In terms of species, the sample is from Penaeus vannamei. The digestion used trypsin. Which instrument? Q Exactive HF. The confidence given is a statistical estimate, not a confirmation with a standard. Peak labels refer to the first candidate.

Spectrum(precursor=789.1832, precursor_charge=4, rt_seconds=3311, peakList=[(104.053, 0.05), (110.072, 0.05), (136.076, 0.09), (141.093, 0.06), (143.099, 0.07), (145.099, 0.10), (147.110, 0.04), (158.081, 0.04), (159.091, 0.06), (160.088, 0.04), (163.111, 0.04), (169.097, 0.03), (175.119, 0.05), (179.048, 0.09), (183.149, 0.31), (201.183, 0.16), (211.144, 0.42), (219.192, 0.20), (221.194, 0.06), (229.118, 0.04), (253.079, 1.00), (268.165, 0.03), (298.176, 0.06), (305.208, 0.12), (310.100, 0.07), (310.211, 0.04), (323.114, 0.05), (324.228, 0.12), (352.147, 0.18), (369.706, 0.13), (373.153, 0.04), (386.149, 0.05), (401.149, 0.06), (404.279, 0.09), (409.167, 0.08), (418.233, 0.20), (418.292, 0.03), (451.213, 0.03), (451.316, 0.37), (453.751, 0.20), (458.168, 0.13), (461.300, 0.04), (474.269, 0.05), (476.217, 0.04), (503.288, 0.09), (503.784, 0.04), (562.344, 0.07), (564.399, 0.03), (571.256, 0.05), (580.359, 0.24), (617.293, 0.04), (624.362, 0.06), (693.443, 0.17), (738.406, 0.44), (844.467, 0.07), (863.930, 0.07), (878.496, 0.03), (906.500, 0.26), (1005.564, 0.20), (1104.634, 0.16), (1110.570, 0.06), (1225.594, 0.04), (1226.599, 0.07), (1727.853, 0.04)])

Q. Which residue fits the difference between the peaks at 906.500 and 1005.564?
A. The distance between the peaks is 99.064, which fits the residue mass of valine (V), 99.068.

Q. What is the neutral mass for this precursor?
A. Subtract 1.00728 from the m/z and multiply the result by 4: 3152.704 Da.

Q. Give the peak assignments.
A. 451.316 -> y1 | 580.359 -> y2 | 693.443 -> y3 | 1110.570 -> y7 | 1225.594 -> y8 | 863.930 -> y13^2+ | 404.279 -> b1 | 461.300 -> b2 | 624.362 -> b3 | 738.406 -> b4 | 906.500 -> b6 | 1005.564 -> b7 | 1104.634 -> b8 | 562.344 -> y2-H2O | 878.496 -> a6 | 268.165 -> internal PAV | 298.176 -> internal PIS | 310.211 -> internal VPI | 324.228 -> internal PII | 617.293 -> internal PISGFN[Deamidated] | 104.053 -> imm M | 136.076 -> imm Y | 1226.599 -> y8 isotope

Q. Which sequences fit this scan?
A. [iTRAQ8plex]-VGYNPAVVPIIPISGFN[Deamidated]GDNMLEK[iTRAQ8plex], probability 0.98

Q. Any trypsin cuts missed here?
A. Zero.

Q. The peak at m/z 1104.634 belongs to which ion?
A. The identity of the m/z 1104.634 peak is b8: the first 8 residues (VGYNPAVV), charge 1+.

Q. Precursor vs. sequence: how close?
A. The calculated value is m/z 789.1833, and the resulting error is -0.1 ppm.

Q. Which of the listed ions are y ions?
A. y1, y2, y3, y7, y8 and y13.